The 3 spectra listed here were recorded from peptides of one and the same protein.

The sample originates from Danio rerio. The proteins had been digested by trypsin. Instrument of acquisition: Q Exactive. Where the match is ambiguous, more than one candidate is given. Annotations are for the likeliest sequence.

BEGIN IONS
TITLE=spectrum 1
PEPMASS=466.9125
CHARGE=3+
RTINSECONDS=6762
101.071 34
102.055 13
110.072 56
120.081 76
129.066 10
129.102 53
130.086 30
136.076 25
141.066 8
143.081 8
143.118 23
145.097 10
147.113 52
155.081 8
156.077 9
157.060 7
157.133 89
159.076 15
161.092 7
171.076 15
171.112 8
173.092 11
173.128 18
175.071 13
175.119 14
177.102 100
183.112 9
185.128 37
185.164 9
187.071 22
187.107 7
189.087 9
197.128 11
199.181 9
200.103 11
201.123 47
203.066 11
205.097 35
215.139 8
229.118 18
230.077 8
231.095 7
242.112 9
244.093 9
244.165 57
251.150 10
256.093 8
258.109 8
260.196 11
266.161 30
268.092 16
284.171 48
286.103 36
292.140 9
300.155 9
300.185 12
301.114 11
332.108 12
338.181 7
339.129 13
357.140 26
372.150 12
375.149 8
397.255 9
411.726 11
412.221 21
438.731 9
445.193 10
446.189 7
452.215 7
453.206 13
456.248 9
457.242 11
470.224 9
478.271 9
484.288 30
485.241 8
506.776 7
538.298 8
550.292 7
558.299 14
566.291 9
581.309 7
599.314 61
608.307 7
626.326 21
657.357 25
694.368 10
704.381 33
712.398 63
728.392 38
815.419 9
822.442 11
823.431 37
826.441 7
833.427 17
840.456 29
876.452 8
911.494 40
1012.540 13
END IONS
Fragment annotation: 157.133: a2, 712.398: y6, 599.314: y5, 110.072: imm H, 129.102: y1-H2O, 147.113: y1, 284.171: y2, 911.494: y8, 823.431: y7-NH3, 185.128: b2, 101.071: imm Q, 266.161: y2-H2O, 130.086: y1-NH3, 484.288: y4, 840.456: y7, 412.221: y7-NH3++, 1012.540: y9, 453.206: internal-DSLH, 411.726: y7-H2O++, 822.442: y7-H2O, 470.224: b5-H2O, 300.155: b3, 456.248: y8++, 397.255: y3, 375.149: internal-ADST, 550.292: y10++, 506.776: y9++, 581.309: y5-H2O, 338.181: internal-SLH
Best hit: LADSTAQLDSLHK
Probability correct: 99%

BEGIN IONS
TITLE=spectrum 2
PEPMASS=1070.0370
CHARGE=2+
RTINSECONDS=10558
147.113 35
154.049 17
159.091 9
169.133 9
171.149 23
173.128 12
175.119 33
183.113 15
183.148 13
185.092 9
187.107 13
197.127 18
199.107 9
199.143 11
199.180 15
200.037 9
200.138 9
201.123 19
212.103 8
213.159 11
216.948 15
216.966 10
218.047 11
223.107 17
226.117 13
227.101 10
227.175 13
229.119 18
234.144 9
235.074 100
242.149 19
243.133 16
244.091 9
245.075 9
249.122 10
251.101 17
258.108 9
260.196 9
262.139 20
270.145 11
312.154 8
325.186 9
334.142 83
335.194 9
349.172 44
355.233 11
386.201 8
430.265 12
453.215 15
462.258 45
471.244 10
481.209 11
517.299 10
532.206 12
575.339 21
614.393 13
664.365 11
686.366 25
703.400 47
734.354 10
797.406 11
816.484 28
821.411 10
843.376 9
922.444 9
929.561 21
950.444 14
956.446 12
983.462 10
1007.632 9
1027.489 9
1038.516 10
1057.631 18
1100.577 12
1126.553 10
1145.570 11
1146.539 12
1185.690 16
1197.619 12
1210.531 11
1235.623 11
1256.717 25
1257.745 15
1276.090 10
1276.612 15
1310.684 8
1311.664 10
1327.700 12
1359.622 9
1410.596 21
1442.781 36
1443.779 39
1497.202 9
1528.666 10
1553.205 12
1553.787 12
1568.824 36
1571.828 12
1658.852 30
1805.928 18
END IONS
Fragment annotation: 235.074: b2, 334.142: b3, 703.400: y6, 462.258: y4, 349.172: y3, 1443.779: y13 iso1, 1442.781: y13, 147.113: y1, 1658.852: y15, 816.484: y7, 1256.717: y11, 686.366: y6-NH3, 575.339: y5, 929.561: y8, 262.139: y2, 1057.631: y9, 1805.928: y16, 1185.690: y10, 453.215: a4, 1571.828: y14, 355.233: internal-QLI, 481.209: b4, 270.145: b3-CH4SO, 821.411: y15-NH3++, 258.108: internal-GEA
Best hit: SM(ox)VFSEGEAQQLIQILSDK
Probability correct: 99%

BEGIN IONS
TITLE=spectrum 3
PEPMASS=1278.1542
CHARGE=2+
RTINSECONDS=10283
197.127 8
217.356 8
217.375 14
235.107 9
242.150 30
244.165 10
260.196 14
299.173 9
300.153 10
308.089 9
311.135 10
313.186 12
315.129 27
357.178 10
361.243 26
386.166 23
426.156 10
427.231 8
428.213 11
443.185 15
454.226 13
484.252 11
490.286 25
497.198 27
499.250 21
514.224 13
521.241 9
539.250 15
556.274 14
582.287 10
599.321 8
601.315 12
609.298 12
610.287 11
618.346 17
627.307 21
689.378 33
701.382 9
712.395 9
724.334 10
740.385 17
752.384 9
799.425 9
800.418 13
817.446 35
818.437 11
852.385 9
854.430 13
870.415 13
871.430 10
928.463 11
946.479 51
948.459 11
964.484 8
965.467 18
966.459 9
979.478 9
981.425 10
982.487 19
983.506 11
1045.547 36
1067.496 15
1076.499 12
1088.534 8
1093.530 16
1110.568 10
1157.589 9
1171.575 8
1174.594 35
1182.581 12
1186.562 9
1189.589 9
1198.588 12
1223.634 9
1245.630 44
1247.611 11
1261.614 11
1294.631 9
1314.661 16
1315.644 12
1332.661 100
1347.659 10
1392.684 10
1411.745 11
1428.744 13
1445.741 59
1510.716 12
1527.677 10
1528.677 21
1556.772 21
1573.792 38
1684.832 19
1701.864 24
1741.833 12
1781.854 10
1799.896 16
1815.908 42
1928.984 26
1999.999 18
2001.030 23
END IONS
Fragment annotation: 1332.661: y12, 1445.741: y13, 946.479: y8, 1245.630: y11, 1815.908: y16, 1573.792: y14, 1045.547: y9, 1174.594: y10, 817.446: y7, 689.378: y6, 242.150: b2, 315.129: internal-QGE, 1928.984: y17, 361.243: y3, 490.286: y4, 1701.864: y15, 386.166: internal-GEQA, 627.307: b6, 1556.772: y14-NH3, 1684.832: y15-NH3, 982.487: b9, 965.467: b9-NH3, 1999.999: y18, 740.385: b7, 618.346: y5, 1093.530: b10-NH3, 1314.661: y12-H2O, 443.185: internal-QGEQ, 539.250: b5-NH3, 556.274: b5, 260.196: y2, 854.430: b8, 800.418: y7-NH3, 1315.644: y12-NH3, 313.186: internal-QAL, 609.298: b6-H2O, 601.315: y5-NH3, 928.463: y8-H2O, 428.213: b4, 484.252: internal-LNQQ, 610.287: b6-NH3, 300.153: internal-AEV, 1110.568: b10, 357.178: internal-VEQ, 799.425: y7-H2O, 1157.589: y21++, 1223.634: b11, 299.173: b3, 712.395: a7, 427.231: internal-QALN, 964.484: b9-H2O
Best hit: LQGEQALNQQLSAEVEQAQETLK
Probability correct: 99%

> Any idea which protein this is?
Ribosome-binding protein 1a (rrbp1a, B8A4D7).

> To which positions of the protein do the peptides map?
SMVFSEGEAQQLIQILSDK (518-536), LADSTAQLDSLHK (940-952), LQGEQALNQQLSAEVEQAQETLK (1228-1250).

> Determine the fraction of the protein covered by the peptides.
The sequence coverage is 55 of 1336 residues, equal to 4%.